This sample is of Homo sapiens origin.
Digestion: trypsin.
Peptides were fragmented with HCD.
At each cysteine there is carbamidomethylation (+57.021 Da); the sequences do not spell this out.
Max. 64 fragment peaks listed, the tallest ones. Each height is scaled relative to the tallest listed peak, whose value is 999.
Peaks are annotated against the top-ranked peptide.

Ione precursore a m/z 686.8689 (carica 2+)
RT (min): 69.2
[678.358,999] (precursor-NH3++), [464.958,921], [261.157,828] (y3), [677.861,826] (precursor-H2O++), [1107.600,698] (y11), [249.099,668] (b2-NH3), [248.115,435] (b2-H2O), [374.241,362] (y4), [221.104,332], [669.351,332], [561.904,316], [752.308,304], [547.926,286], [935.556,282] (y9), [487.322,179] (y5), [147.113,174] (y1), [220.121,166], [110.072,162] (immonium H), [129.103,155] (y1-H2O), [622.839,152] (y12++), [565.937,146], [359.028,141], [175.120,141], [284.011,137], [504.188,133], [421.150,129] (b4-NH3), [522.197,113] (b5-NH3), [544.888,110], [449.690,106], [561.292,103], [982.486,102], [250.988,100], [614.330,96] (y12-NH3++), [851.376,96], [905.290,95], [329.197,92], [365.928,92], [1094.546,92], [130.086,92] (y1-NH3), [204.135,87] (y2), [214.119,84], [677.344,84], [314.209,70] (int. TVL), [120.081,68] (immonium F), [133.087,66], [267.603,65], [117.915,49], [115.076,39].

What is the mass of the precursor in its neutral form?
By the relation M = (m/z − 1.00728) × 2, M is 1371.723 Da.

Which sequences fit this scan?
QHGDTFTVLLGGK 99%

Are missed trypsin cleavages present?
Count: 0.